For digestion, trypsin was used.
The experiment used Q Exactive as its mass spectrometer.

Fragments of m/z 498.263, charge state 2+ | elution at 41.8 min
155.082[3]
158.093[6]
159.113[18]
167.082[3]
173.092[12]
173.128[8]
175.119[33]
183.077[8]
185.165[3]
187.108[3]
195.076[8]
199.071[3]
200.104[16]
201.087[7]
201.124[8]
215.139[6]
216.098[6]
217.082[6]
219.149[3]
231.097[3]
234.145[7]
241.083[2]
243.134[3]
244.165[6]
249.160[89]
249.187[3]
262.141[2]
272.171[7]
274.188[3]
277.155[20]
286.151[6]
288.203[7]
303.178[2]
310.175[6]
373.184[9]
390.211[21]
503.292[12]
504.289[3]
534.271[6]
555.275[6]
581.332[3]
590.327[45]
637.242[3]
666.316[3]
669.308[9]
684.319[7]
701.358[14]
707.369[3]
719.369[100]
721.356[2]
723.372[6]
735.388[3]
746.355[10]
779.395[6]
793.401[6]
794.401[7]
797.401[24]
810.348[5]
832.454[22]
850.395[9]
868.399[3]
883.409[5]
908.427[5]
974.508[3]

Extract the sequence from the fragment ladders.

Precursor at m/z 498.263 and 2+, hence neutral mass 994.511 Da.

Reading the y ions from the C-terminus, with water plus a proton (19.018) as the start:
y1 175.119: +156.101 = R
y2 303.178: +128.059 = Q
y3 390.211: +87.033 = S
y4 503.292: +113.081 = L/I
y5 590.327: +87.035 = S
y6 719.369: +129.042 = E
y7 832.454: +113.085 = L/I
Taking the last y ion from MH+ leaves 163.06 = Y

The peptide assignment is YLESISQR, for which the calculated mass is 994.508 Da. These steps cannot tell L from I.

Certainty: 99%
Annotated peaks:
y1 +R	175.119
y2 +Q	303.178
y3 +S	390.211
y4 +I	503.292
y5 +S	590.327
y6 +E	719.369
y7 +L	832.454
b2 +YL	277.155
y1-NH3	158.093
y2-NH3	286.151
y3-NH3	373.184
y6-H2O	701.358
a2	249.160
SI-CO internal	173.128
ES-H2O internal	199.071
SI internal	201.124
LE-CO internal	215.139
SQ internal	216.098
ES internal	217.082
LE internal	243.134